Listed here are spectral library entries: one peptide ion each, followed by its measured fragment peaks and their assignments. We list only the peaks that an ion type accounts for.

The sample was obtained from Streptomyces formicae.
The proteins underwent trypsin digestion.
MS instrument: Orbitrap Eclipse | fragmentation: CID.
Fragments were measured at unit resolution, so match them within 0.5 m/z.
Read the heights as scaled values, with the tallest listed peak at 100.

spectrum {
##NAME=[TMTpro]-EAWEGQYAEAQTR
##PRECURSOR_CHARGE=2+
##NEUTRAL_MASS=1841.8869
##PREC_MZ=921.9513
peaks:
404.08 | 3 [y3]
406.30 | 9 [a1]
434.26 | 44 [b1]
458.29 | 7 [y4-NH3]
475.23 | 52 [y4]
477.24 | 4 [a2]
505.35 | 25 [b2]
506.24 | 3 [b2 isotope]
604.18 | 6 [y5]
663.34 | 6 [a3]
675.33 | 12 [y6]
691.37 | 29 [b3]
792.42 | 5 [a4]
820.37 | 68 [b4]
821.45 | 6 [b4 isotope]
838.42 | 23 [y7]
877.48 | 11 [b5]
912.92 | 25 [p-H2O++]
948.40 | 4 [y8-H2O]
966.47 | 11 [y8]
1005.47 | 35 [b6]
1023.44 | 100 [y9]
1134.50 | 5 [y10-H2O]
1135.49 | 7 [y10-NH3]
1150.56 | 4 [b7-H2O]
1152.49 | 52 [y10]
1153.50 | 9 [y10 isotope]
1168.45 | 38 [b7]
1239.52 | 32 [b8]
1320.56 | 3 [y11-H2O]
1338.56 | 80 [y11]
1351.59 | 4 [b9-NH3]
1368.59 | 79 [b9]
1409.65 | 100 [y12]
1439.64 | 13 [b10]
1440.57 | 3 [b10 isotope]
1567.71 | 8 [b11]
1668.74 | 11 [b12]
1669.70 | 6 [b12 isotope]
}
Confidence in the match: very high